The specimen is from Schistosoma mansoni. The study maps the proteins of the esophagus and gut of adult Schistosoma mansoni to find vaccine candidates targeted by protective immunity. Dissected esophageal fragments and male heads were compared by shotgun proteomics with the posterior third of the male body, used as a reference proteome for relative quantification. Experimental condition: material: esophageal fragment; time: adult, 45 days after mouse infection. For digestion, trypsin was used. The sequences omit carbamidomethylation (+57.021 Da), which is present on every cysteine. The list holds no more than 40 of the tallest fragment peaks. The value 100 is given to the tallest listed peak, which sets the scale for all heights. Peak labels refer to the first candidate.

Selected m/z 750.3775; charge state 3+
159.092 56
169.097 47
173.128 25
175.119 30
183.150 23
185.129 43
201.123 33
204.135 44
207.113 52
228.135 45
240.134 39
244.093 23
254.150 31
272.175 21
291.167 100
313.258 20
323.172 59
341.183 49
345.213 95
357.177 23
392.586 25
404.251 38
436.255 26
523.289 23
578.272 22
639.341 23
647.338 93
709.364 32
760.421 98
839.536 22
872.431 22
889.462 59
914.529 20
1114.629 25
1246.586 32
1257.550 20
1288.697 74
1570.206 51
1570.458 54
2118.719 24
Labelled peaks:
- y2, 204.14
- y3, 291.17
- y4, 404.25
- y6, 647.34
- y7, 760.42
- y8, 889.46
- y11, 1246.59
- b2, 169.10
- b3, 240.13
- b4, 341.18
- b4-18, 323.17
- b5-18, 436.26
- b6-18, 523.29
- b7-18, 709.36
- b8-18, 872.43
- int(LS-28), 173.13
- int(LS), 201.12
- int(LN), 228.14
- int(DQ), 244.09
- int(EIN), 357.18
- immonium W, 159.09
Peptide candidates:
#1 PAATLSWYLNDQEINEISGK (confidence 99%)
Mods: none
Chemical formula: C100H153N25O34
Explained intensity: 59%
Order not shown by the fragments: P1-A2, L5-L9, N10-Q12, N15-E16, G19-K20